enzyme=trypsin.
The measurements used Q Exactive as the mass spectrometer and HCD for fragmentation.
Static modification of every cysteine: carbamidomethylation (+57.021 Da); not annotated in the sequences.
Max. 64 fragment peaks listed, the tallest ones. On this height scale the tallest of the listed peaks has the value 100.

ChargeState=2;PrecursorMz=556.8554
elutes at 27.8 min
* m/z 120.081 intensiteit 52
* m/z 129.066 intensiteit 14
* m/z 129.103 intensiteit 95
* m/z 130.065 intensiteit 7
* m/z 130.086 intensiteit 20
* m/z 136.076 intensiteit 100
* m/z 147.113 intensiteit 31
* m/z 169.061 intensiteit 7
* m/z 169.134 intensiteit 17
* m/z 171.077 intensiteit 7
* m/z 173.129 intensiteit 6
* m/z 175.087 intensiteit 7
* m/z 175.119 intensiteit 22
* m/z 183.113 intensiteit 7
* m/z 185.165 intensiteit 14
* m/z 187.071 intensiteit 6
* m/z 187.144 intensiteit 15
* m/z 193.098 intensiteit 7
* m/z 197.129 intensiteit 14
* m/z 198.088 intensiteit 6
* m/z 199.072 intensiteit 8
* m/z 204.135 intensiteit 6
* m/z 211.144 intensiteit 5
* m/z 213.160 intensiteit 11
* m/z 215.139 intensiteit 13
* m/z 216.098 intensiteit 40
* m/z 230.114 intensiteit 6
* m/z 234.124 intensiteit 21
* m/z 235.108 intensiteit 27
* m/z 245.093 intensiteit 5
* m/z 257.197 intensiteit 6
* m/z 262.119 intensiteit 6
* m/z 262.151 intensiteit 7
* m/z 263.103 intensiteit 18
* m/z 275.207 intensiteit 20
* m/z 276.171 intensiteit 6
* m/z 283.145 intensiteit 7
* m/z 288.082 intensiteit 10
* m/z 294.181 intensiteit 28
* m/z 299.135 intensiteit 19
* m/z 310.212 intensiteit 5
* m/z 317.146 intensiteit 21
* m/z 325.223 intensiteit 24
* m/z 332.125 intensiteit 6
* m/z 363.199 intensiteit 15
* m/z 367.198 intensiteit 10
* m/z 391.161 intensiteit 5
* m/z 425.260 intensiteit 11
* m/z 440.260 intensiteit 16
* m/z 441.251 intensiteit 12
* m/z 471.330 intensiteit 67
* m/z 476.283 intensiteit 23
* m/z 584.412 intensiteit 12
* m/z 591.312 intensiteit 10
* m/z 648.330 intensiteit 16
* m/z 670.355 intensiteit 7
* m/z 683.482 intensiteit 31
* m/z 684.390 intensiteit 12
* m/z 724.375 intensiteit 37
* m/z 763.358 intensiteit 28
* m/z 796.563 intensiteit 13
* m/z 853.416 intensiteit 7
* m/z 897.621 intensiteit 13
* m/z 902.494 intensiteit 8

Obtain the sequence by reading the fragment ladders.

The precursor is at m/z 556.8554, its charge is 2+, and its neutral mass is 1111.696 Da.

We read the y series from the C-terminus, starting from water plus a proton (19.018):
y1 147.113: +128.095 = K
y2 275.207: +128.094 = K
y4 471.330: +196.123 = a mass that would fit P + V
y5 584.412: +113.082 = L/I
y6 683.482: +99.070 = V
y7 796.563: +113.081 = L/I
y8 897.621: +101.058 = T
Gap from the last y ion to MH+: 215.08 = a mass that would fit N + T, or Q + S

From the N-terminus, the b series, with one proton (1.007) as its origin:
b2 216.098: +215.091 = a mass that would fit N + T, or Q + S
b3 317.146: +101.048 = T

These singly charged ions give only part of the sequence: <215.091>TLVL<196.123>KK. I and L are not distinguished.

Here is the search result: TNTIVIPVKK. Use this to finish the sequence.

Gap 215.091 -> TN (215.091)
Gap 196.123 -> PV (196.121)
Whole peptide: calculated 1111.696 Da, measured 1111.696.

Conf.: near certain, 99%
Fragment annotation: 147.113: y1, 275.207: y2, 471.330: y4, 584.412: y5, 683.482: y6, 796.563: y7, 897.621: y8, 216.098: b2, 317.146: b3, 129.103: y1-H2O, 130.086: y1-NH3, 257.197: y2-H2O, 198.088: b2-H2O, 199.072: b2-NH3, 299.135: b3-H2O, 310.212: internal VIP, 325.223: internal PVK
Another precursor seems to contribute: NFEPSDHLR, charge 2, m/z 557.77; its peaks: 175.119: y1, 262.119: b2, 391.161: b3, 425.260: y3, 724.375: y6, 853.416: y7